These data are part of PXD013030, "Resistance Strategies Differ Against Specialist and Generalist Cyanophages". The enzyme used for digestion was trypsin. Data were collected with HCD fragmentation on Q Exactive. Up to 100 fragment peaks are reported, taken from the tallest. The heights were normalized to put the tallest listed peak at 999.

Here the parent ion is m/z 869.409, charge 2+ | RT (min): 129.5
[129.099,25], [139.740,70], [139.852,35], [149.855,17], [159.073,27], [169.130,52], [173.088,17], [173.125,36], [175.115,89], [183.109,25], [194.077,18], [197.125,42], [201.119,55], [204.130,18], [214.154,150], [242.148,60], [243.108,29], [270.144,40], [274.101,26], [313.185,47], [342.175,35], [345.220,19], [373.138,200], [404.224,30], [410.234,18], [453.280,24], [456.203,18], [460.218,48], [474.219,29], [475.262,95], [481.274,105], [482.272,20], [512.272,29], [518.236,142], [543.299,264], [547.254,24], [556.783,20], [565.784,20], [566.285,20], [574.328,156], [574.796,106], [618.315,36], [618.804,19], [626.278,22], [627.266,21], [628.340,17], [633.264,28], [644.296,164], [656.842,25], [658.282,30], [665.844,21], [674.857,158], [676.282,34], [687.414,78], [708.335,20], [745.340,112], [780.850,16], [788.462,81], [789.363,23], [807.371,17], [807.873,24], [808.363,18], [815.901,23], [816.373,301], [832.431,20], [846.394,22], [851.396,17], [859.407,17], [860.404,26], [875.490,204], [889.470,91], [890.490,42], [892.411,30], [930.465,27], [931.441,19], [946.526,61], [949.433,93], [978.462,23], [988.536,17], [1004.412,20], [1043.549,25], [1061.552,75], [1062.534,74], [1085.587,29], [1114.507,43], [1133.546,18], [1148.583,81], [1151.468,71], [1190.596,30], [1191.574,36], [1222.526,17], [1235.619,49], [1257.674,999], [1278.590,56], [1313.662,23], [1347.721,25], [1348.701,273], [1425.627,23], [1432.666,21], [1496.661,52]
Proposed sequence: [Carbamidomethyl]-AIAM[Oxidation]SELGFTPNNDGK
Probability correct: 0.75
Assigned peaks: 204.130 (y2), 214.154 (a2), 242.148 (b2), 313.185 (b3), 460.218 (b4), 547.254 (b5), 626.278 (y6-H2O), 627.266 (y6-NH3), 644.296 (y6), 658.282 (b6-H2O), 676.282 (b6), 745.340 (y7), 789.363 (b7), 846.394 (b8), 860.404 (parent-H2O²⁺), 892.411 (y8), 949.433 (y9), 1191.574 (b11), 1278.590 (y12), 1425.627 (y13), 1432.666 (y14-CH4SO), 1496.661 (y14)